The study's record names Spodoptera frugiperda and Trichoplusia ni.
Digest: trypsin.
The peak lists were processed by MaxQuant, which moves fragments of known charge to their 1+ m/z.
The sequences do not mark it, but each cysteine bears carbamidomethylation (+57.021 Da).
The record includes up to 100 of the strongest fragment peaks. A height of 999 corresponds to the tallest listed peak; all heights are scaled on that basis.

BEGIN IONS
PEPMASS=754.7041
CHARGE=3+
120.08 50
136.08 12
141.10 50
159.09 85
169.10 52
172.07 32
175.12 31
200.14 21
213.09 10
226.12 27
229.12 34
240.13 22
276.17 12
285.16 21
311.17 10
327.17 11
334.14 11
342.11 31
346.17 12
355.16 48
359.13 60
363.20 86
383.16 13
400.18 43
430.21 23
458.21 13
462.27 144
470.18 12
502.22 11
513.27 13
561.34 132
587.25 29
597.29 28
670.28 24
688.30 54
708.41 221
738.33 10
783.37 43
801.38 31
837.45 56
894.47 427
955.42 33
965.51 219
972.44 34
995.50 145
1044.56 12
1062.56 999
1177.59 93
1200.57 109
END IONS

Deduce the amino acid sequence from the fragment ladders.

For precursor m/z 754.7041 and charge 3+: neutral mass 2261.090 Da.

y series, reading in from the C-terminus, initial value water plus a proton (19.018):
y1 175.12: +156.10 = R
y2 276.17: +101.05 = T
y3 363.20: +87.03 = S
y4 462.27: +99.07 = V
y5 561.34: +99.07 = V
y6 708.41: +147.07 = F
y7 837.45: +129.04 = E
y8 894.47: +57.02 = G
y9 965.51: +71.04 = A
y10 1062.56: +97.05 = P
y11 1177.59: +115.03 = D
Going from the last y ion to the whole peptide (MH+): 1084.51 = residues left unassigned

Here is the b series, read from the N-terminus and starting from a proton (1.007):
b 359.13: +358.12 = residues left unassigned
b 458.21: +99.08 = V
b 587.25: +129.04 = E
b 688.30: +101.05 = T
b 801.38: +113.08 = L/I
b 972.44: +171.06 = a gap that may be G + N (this step gives no order)
b 1200.57: +228.13 = a gap that may be D + L/I, or E + V (this step gives no order)

b 972.44 plus y 1177.59 differs from the neutral mass plus two protons by 113.08 = L/I

The steps fix [gap 358.12]VETL[gap 171.06]LDPAGEFVVSTR, where a mass stands for residues that they leave open. L is written for L/I.

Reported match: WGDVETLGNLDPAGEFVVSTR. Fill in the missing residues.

The gap of 358.12 is WGD, calculated 358.128.
The gap of 171.06 is GN, calculated 171.064.
The peptide's calculated mass is 2261.096 Da.

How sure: confident
Ions assigned: 120.08 = immonium F | 141.10 = int PA-CO | 159.09 = immonium W | 169.10 = int PA | 172.07 = int GN | 175.12 = y1 | 213.09 = int DP | 226.12 = int PAG | 229.12 = int VE | 276.17 = y2 | 285.16 = int LGN | 334.14 = int GEF | 346.17 = y3-NH3 | 355.16 = int PAGE | 359.13 = b3 | 363.20 = y3 | 400.18 = int GNLD | 430.21 = a4 | 458.21 = b4 | 462.27 = y4 | 561.34 = y5 | 587.25 = b5 | 670.28 = b6-H2O | 688.30 = b6 | 708.41 = y6 | 783.37 = b7-H2O | 801.38 = b7 | 837.45 = y7 | 894.47 = y8 | 955.42 = b9-NH3 | 965.51 = y9 | 972.44 = b9 | 1044.56 = y10-H2O | 1062.56 = y10 | 1177.59 = y11 | 1200.57 = b11